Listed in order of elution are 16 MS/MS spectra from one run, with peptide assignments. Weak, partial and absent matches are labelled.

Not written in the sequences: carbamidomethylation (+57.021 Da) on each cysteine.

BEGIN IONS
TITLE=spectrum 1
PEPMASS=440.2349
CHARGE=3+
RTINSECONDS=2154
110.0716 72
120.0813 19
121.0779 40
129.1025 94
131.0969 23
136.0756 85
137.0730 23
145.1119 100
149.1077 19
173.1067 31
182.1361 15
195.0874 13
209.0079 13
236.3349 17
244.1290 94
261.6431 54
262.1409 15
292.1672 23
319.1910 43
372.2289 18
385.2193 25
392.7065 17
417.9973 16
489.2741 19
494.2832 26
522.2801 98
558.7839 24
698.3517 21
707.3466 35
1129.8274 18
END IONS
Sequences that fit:
  RVEHVYYKPQ	high
Explained intensity: 48%; Backbone bonds with an ion: 6 of 9; Stretches of unproven order: R1-E3, P9-Q10
Peak labels: 110.0716 = immonium H; 136.0756 = immonium Y; 244.1290 = y2; 261.6431 = b4^2; 292.1672 = int. YK; 372.2289 = y3; 385.2193 = b3; 392.7065 = b6^2; 494.2832 = a4; 522.2801 = b4; 698.3517 = y5

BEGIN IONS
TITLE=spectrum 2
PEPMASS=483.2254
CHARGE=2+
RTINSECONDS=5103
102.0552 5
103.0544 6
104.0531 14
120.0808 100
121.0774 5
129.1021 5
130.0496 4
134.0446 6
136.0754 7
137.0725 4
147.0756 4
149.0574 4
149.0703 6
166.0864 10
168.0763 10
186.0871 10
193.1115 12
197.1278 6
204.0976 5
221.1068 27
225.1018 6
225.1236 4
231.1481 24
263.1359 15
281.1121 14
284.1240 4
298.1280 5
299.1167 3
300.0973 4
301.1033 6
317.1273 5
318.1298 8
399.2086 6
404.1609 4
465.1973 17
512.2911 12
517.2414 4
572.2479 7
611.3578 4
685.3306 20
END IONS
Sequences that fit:
  CKDPALFD	low
Peak labels: 120.0808 = immonium F; 134.0446 = y1; 281.1121 = y2; 284.1240 = int. DPA; 404.1609 = b3; 572.2479 = b5; 685.3306 = b6

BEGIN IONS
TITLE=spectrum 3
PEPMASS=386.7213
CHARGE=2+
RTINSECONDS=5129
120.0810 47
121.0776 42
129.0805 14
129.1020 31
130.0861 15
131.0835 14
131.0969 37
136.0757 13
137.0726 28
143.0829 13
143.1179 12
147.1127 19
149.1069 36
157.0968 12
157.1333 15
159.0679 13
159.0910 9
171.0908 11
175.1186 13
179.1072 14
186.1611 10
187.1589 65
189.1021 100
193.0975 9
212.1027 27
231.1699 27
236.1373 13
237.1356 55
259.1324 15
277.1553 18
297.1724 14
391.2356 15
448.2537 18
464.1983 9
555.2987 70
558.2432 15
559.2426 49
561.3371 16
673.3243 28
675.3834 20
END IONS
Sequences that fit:
  PNLGPFK	high
Explained intensity: 22%; Backbone bonds with an ion: 5 of 6; Taxon: Physcomitrium patens; Stretches of unproven order: P5-F6
Peak labels: 120.0810 = immonium F; 129.1020 = y1-18; 130.0861 = y1-17; 147.1127 = y1; 212.1027 = b2; 277.1553 = y2-17; 391.2356 = y3; 448.2537 = y4; 561.3371 = y5; 675.3834 = y6

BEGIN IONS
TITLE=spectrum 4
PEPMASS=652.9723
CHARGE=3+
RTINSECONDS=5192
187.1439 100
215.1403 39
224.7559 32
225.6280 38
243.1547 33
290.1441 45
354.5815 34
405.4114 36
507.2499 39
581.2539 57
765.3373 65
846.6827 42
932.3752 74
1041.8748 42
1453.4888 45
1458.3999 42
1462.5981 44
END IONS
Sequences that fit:
  TIPDPEDKKPEDWDDR selected as M+1	medium
Peak labels: 187.1439 = a2; 215.1403 = b2; 290.1441 = y2; 765.3373 = y12^2; 932.3752 = y7

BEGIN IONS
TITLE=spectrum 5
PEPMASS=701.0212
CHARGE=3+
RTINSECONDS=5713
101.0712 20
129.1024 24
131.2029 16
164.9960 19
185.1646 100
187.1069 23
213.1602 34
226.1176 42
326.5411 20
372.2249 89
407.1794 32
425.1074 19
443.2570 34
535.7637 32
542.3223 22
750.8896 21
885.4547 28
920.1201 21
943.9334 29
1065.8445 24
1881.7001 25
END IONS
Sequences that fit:
  VIEEEKEEEVDVEVAPQK selected as M+2	fairly high
Explained intensity: 62%; Backbone bonds with an ion: 5 of 17; Taxon: Physcomitrium patens; Stretches of unproven order: V1-I2, E3-V10, D11-E13, P16-K18
Peak labels: 101.0712 = immonium Q; 129.1024 = y1-18; 185.1646 = a2; 213.1602 = b2; 226.1176 = int. PQ; 372.2249 = y3; 443.2570 = y4; 542.3223 = y5; 885.4547 = y8; 943.9334 = y16^2

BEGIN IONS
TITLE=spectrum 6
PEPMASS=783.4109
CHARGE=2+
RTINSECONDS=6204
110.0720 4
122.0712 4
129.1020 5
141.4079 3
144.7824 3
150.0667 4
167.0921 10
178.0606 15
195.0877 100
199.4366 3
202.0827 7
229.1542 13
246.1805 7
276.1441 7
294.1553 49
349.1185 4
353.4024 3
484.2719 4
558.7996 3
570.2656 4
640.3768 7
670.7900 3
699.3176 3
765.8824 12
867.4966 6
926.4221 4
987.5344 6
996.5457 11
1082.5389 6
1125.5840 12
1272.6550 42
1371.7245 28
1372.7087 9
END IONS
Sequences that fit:
  GHVFEEVQRPGTPL	high
Explained intensity: 76%; Backbone bonds with an ion: 8 of 13; Stretches of unproven order: G1-H2, V7-Q8, P10-T12, P13-L14
Peak labels: 110.0720 = immonium H; 167.0921 = a2; 195.0877 = b2; 229.1542 = y2; 276.1441 = b3-18; 294.1553 = b3; 484.2719 = y5; 570.2656 = b5; 640.3768 = y6; 867.4966 = y8; 996.5457 = y9; 1082.5389 = b9; 1125.5840 = y10; 1272.6550 = y11; 1371.7245 = y12

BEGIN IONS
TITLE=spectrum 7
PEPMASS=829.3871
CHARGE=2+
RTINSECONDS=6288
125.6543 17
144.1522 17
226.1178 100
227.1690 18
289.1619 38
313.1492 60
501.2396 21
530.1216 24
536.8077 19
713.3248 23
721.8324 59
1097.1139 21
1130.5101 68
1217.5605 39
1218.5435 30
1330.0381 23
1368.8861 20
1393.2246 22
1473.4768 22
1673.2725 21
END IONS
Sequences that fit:
  DVPQSPAFGGAEPDNR selected as M+1	fairly high
Explained intensity: 47%; Backbone bonds with an ion: 5 of 15; Stretches of unproven order: D1-V2, P3-Q4, P6-E12, P13-D14, N15-R16
Peak labels: 289.1619 = y2; 313.1492 = int. PQS; 501.2396 = y4; 713.3248 = y14-17^2; 721.8324 = y14^2; 1130.5101 = y11; 1217.5605 = y12

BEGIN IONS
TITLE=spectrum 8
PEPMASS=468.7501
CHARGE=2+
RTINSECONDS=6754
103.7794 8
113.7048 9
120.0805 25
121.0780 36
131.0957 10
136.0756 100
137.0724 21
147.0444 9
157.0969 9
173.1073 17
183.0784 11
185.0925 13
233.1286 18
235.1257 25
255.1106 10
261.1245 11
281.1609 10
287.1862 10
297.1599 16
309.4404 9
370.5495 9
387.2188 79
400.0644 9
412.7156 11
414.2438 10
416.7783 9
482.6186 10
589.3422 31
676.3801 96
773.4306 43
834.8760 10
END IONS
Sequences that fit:
  YPSGIRPF	low
Peak labels: 120.0805 = immonium F; 136.0756 = immonium Y; 157.0969 = int. PS-28; 185.0925 = int. PS; 233.1286 = a2; 261.1245 = b2; 387.2188 = y7^2; 414.2438 = int. SGIR; 589.3422 = y5; 676.3801 = y6; 773.4306 = y7

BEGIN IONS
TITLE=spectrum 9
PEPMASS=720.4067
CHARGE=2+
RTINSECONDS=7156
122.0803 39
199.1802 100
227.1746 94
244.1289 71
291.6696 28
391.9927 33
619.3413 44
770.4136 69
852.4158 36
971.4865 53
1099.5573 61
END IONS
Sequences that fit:
  LILGANSPAIAENR selected as M+1	fairly high
Explained intensity: 60%; Backbone bonds with an ion: 4 of 13; Taxon: Physcomitrium patens; Stretches of unproven order: G4-A5, N6-S7, P8-R14
Peak labels: 199.1802 = a2; 227.1746 = b2; 770.4136 = y7; 971.4865 = y9; 1099.5573 = y11

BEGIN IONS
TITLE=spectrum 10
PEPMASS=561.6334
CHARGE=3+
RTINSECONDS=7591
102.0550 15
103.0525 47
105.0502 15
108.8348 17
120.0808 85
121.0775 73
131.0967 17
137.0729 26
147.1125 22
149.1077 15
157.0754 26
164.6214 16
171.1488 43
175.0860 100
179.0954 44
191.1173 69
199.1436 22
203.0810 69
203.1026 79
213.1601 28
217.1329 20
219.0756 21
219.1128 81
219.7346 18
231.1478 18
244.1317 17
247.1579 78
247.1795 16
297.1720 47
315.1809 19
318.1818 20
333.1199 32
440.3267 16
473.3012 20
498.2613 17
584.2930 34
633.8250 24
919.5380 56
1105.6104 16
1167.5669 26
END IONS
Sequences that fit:
  AFVVVGDNN(+0.98)GHVGLGVK	medium
  AFVVVGDN(+0.98)NGHVGLGVK	very low
The peaks do not settle the modification site.
Peak labels for the first candidate: 120.0808 = immonium F; 147.1125 = y1; 191.1173 = a2; 219.1128 = b2; 318.1818 = b3; 473.3012 = y5; 498.2613 = y10^2; 584.2930 = y12^2; 633.8250 = y13^2; 1167.5669 = y12

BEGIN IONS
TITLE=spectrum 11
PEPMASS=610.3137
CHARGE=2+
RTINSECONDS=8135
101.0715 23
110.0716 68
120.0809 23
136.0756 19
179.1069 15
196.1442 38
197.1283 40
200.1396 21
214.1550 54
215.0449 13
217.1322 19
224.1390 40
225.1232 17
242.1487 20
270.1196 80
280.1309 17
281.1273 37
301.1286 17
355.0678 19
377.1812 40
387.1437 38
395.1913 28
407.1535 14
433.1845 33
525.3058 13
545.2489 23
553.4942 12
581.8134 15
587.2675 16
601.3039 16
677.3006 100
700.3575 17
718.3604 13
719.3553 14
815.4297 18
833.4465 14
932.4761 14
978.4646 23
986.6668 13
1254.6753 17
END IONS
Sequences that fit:
  QLSTLPFYHN	low
Peak labels: 101.0715 = a1; 110.0716 = immonium H; 120.0809 = immonium F; 136.0756 = immonium Y; 214.1550 = a2; 224.1390 = b2-18; 225.1232 = b2-17; 242.1487 = b2; 270.1196 = y2; 301.1286 = int. YH; 433.1845 = y3; 525.3058 = b5-18; 545.2489 = int. PFYH; 601.3039 = prec-18^2; 677.3006 = y5; 932.4761 = b8-18; 978.4646 = y8

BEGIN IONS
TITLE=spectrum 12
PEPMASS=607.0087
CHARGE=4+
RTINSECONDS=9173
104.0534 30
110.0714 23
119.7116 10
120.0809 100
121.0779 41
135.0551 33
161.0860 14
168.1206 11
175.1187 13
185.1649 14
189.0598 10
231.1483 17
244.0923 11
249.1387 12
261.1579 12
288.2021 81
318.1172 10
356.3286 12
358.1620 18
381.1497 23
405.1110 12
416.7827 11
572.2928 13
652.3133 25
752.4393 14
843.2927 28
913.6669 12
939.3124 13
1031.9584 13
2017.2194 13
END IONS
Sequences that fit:
  NEHMSEDMFCDEFHLVDLR selected as M+1	fairly high
Explained intensity: 56%; Backbone bonds with an ion: 8 of 18; Stretches of unproven order: N1-E2, M4-D7, M8-F9, D11-F13, H14-D17
Peak labels: 104.0534 = immonium M; 110.0714 = immonium H; 120.0809 = immonium F; 175.1187 = y1; 244.0923 = b2; 288.2021 = y2; 381.1497 = b3; 572.2928 = y9^2; 652.3133 = y10^2; 752.4393 = y6; 843.2927 = b7

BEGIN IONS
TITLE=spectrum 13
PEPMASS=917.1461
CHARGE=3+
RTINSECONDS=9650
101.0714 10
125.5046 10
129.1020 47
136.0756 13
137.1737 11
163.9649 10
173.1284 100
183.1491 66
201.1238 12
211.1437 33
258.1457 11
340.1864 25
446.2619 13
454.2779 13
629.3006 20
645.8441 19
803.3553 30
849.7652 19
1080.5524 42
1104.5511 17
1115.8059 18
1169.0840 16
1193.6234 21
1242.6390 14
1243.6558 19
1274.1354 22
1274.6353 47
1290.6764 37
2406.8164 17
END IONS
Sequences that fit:
  TVPLEIM(+15.99)VDGEKEPIYGATLEELGK selected as M+2	fairly high
Explained intensity: 75%; Backbone bonds with an ion: 7 of 24; Stretches of unproven order: T1-V2, P3-L4, I6-E13, Y16-E21, E22-K25
Peak labels: 129.1020 = y1-18; 136.0756 = immonium Y; 173.1284 = a2; 183.1491 = int. PL-28; 201.1238 = b2; 211.1437 = int. PL; 340.1864 = int. PLE; 446.2619 = y4; 645.8441 = y12^2; 849.7652 = y23^3; 1080.5524 = y10; 1104.5511 = y20^2; 1169.0840 = y21^2; 1193.6234 = y11; 1274.1354 = y23^2; 1274.6353 = y23^2+i; 1290.6764 = y12

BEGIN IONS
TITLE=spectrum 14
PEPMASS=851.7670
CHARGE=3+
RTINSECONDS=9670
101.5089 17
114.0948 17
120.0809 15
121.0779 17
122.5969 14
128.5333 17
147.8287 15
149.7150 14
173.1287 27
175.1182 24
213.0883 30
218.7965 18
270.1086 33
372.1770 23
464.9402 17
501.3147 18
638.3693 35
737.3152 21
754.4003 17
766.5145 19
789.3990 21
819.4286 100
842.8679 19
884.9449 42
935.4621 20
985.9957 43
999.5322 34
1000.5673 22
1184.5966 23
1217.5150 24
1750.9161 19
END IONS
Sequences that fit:
  IGPDTVTTMPDGALNAFVDHGVVAR	fairly high
Explained intensity: 54%; Backbone bonds with an ion: 9 of 24; Taxon: Physcomitrium patens; Stretches of unproven order: I1-V6, P10-L14, N15-A16, F17-D19, G21-A24
Peak labels: 120.0809 = immonium F; 175.1182 = y1; 213.0883 = int. PD; 270.1086 = int. GPD; 501.3147 = y5; 638.3693 = y6; 819.4286 = y16^2; 884.9449 = y17^2; 935.4621 = y18^2; 985.9957 = y19^2; 999.5322 = y9; 1184.5966 = y11

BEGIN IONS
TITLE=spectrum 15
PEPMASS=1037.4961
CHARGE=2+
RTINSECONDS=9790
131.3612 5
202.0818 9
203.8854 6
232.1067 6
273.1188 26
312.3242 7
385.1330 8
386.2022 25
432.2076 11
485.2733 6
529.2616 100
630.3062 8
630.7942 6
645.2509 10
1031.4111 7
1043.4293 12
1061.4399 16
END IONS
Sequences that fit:
  NSALVPYPDGDPAFTPPSTQ	fairly high
Explained intensity: 76%; Backbone bonds with an ion: 7 of 19; Taxon: Physcomitrium patens; Stretches of unproven order: N1-S2, P6-F14, P17-Q20
Peak labels: 202.0818 = b2; 273.1188 = b3; 385.1330 = int. PDGD; 386.2022 = b4; 432.2076 = y4; 485.2733 = b5; 529.2616 = y5; 630.3062 = y6; 645.2509 = int. PYPDGD

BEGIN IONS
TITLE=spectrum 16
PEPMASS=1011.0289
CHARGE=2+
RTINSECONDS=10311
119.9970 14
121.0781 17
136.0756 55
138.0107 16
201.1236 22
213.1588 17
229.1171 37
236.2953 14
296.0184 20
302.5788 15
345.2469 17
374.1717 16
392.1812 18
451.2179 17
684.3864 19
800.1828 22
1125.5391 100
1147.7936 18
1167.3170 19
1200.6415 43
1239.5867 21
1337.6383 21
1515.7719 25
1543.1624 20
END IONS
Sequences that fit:
  EVYLSDLGLEDEGALAVVK selected as M+1	fairly high
Explained intensity: 39%; Backbone bonds with an ion: 5 of 18; Stretches of unproven order: E1-V2, S5-L7, G8-A16, V17-K19
Peak labels: 136.0756 = immonium Y; 201.1236 = a2; 229.1171 = b2; 345.2469 = y3; 374.1717 = b3-18; 392.1812 = b3; 1200.6415 = y12; 1515.7719 = y15

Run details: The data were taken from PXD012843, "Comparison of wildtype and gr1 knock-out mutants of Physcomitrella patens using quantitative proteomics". The sample was obtained from Physcomitrium patens. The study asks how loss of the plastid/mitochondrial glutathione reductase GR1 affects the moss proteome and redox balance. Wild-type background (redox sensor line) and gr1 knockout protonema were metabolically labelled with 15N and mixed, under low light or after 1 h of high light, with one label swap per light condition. Recorded for this sample: material: protonema; treatment: low light; mixed genotypes: wild type background (plastid roGFP2 sensor line) and gr1 knockout. Protease: trypsin. Precursors were fragmented using HCD; instrument: Q Exactive.